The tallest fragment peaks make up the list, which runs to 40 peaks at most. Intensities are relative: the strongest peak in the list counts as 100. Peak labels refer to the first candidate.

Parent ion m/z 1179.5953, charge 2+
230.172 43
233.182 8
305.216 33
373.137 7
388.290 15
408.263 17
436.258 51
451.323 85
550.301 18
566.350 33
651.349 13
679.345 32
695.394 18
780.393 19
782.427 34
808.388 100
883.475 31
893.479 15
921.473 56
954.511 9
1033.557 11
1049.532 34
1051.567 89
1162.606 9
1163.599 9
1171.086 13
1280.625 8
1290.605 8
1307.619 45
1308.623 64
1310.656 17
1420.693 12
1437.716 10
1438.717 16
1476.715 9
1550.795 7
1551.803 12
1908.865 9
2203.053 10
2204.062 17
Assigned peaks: 808.388 -> b4, 1051.567 -> y7, 451.323 -> y1, 1308.623 -> b8 isotope, 921.473 -> b5, 436.258 -> b1, 1307.619 -> b8, 782.427 -> y4, 1049.532 -> b6, 566.350 -> y2, 305.216 -> whole tag, 679.345 -> b3, 883.475 -> y5, 780.393 -> a4, 550.301 -> b2, 695.394 -> y3, 408.263 -> a1, 1438.717 -> y10 isotope, 893.479 -> a5, 1171.086 -> precursor-NH3++, 651.349 -> a3, 1420.693 -> y10-NH3, 1551.803 -> y11 isotope, 1033.557 -> y7-H2O, 1437.716 -> y10, 954.511 -> y6, 1162.606 -> y8-H2O, 1550.795 -> y11, 373.137 -> internal NEE
Suggested sequence: (tmtpro)-MNEEIQEEPATSEDK(tmtpro) (0.99)
PTMs: a TMTpro tag on the N-terminus and a TMTpro tag on K15 | Elemental formula: C86[13C]14H162N20[15N]4O38S | Calculated mass: 2357.1554 Da | Share of listed intensity explained: 85% | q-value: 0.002 | Residues whose order the peaks leave open: none

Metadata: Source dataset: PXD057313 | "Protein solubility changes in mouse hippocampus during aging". Sample: Mus musculus. Recorded for this sample: run type: fraction series; material: hippocampus; fraction: 11. The proteins had been digested by trypsin. Fragment spectra were generated by HCD and measured on Orbitrap Exploris 480.